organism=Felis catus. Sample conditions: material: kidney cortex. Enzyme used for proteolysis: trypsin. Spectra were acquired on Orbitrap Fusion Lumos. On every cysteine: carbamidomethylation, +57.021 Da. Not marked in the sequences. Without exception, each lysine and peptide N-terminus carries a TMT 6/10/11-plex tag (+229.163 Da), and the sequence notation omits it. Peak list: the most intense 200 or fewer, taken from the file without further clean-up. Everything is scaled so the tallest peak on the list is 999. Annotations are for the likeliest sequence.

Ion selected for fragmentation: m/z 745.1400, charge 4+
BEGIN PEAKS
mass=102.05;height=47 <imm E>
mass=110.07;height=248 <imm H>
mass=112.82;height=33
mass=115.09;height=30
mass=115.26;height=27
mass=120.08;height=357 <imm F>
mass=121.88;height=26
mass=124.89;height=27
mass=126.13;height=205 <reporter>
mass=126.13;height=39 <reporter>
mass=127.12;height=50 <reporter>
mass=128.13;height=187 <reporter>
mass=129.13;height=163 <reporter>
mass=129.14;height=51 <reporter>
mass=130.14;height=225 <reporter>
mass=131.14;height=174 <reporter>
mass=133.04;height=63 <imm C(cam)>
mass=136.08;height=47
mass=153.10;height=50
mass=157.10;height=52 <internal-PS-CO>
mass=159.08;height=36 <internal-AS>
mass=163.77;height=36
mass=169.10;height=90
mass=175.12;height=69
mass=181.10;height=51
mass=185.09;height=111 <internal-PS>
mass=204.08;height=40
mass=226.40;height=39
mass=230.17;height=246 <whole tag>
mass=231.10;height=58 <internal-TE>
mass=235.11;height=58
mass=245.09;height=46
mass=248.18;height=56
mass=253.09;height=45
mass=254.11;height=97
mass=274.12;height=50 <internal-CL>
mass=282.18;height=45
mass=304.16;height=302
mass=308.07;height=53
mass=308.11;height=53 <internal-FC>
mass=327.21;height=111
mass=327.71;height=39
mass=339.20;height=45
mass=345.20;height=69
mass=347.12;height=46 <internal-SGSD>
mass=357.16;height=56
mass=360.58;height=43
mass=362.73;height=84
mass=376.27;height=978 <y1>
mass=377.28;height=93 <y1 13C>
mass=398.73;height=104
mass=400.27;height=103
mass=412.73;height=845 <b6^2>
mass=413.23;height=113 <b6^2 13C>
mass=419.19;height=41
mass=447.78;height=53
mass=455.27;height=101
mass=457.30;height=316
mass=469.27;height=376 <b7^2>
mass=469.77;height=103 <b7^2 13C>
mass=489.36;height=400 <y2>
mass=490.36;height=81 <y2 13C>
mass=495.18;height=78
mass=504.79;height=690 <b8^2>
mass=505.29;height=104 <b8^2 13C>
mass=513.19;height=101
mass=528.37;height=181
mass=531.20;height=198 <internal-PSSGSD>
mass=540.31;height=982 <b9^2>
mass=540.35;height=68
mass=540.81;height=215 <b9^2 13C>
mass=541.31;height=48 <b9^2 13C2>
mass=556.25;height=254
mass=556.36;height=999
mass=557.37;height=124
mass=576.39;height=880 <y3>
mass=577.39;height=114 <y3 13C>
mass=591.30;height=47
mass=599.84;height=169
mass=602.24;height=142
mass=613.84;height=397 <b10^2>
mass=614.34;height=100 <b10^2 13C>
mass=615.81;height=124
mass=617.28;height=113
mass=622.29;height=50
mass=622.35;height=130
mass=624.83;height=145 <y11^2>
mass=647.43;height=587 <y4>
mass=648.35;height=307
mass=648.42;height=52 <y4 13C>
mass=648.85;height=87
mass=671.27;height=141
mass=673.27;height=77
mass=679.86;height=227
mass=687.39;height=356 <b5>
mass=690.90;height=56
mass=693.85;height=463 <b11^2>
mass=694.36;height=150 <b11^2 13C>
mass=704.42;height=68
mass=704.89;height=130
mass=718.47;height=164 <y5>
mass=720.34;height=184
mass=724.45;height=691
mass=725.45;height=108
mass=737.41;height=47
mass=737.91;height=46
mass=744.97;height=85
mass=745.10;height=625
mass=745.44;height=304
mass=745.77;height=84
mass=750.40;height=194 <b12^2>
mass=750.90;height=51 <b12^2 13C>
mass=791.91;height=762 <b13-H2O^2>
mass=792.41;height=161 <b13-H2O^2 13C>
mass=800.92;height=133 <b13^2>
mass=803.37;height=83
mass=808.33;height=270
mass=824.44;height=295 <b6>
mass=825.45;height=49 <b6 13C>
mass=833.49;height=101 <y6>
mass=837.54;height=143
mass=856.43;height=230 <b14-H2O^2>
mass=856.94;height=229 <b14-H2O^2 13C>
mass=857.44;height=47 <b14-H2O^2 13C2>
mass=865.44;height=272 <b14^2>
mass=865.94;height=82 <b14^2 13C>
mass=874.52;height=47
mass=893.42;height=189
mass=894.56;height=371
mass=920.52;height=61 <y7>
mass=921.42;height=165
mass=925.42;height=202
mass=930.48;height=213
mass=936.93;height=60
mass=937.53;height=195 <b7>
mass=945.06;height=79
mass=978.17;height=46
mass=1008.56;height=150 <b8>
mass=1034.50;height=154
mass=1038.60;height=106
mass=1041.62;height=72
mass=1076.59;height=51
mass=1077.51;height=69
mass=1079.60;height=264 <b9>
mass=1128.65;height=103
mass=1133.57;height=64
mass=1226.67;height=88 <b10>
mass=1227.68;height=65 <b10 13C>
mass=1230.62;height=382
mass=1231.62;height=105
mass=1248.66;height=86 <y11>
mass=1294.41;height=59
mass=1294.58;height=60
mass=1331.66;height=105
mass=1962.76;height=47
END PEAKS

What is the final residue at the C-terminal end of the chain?
Lysine, i.e. K.

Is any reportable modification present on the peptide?
No, nothing to report.

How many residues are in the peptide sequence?
Residues: 25.

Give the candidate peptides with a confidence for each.
1) LASGEHIAAFCLTEPSSGSDAASIK (0.99)
Looks chimeric with: AVGVPALGFSPM[Oxidation]NCTPVLLHDHDER (4+, m/z 745.13): y1 175.12, y2 304.16, b2 400.27, y3 419.19, b3 457.30, y4 556.25, b4 556.36, y5 671.27, b6 724.45, y6 808.33, b7 837.54, b8 894.56, y7 921.42, y8 1034.50, b9 1041.62, b10 1128.65, y9 1133.57, y10 1230.62, y11 1331.66